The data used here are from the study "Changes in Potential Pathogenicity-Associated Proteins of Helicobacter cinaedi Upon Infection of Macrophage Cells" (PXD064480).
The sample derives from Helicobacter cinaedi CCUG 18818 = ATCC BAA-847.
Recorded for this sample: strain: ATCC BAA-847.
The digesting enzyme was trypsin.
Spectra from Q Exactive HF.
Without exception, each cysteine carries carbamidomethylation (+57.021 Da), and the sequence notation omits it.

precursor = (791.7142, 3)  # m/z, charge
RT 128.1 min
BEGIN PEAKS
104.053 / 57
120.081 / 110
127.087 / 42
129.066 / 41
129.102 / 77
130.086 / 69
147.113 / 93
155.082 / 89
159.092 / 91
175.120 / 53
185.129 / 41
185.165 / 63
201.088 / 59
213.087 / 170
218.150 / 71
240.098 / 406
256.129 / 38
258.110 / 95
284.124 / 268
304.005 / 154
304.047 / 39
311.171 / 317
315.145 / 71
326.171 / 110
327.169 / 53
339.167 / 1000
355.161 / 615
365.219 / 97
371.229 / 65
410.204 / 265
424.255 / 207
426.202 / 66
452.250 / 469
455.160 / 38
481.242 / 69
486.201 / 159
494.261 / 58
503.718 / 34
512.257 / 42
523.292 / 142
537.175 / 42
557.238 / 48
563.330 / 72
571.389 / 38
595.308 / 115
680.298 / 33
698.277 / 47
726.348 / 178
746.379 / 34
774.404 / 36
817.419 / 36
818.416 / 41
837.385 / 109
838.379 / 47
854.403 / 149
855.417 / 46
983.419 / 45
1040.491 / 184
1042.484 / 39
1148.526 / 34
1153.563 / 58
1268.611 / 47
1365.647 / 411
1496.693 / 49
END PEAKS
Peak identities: 147.113 -> y1 +K, 218.150 -> y2 +A, 365.219 -> y3 +F, 494.261 -> y4 +E, 595.308 -> y5 +T, 726.348 -> y6 +M, 854.403 -> y7 +Q, 1040.491 -> y8 +W, 1153.563 -> y9 +I, 1268.611 -> y10 +D, 1365.647 -> y11 +P, 1496.693 -> y12 +M, 240.098 -> b2 +(pyro)-QQ, 339.167 -> b3 +V, 452.250 -> b4 +I, 523.292 -> b5 +A, 129.102 -> y1-18, 130.086 -> y1-17, 355.161 -> y6-17^2, 837.385 -> y7-17, 311.171 -> a3, 424.255 -> a4, 127.087 -> int. PG-28, 155.082 -> int. PG, 185.129 -> int. IA, 201.088 -> int. EA, 213.087 -> int. PD, 258.110 -> int. GEA, 284.124 -> int. PGE, 315.145 -> int. WQ, 326.171 -> int. PDI, 486.201 -> int. PGEAM, 104.053 -> imm(M), 120.081 -> imm(F), 159.092 -> imm(W)
Sequence: (pyro)-QQVIAPGEAMPDIWQMTEFAK (high, 99%)
Molecular formula: C107H161N25O32S2 | Calculated mass: 2372.1181 Da | Mass error: +1.1 ppm | Matched intensity: 79% | Bonds covered: 16 of 20 | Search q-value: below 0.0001 | Neutral mass: 2372.121 Da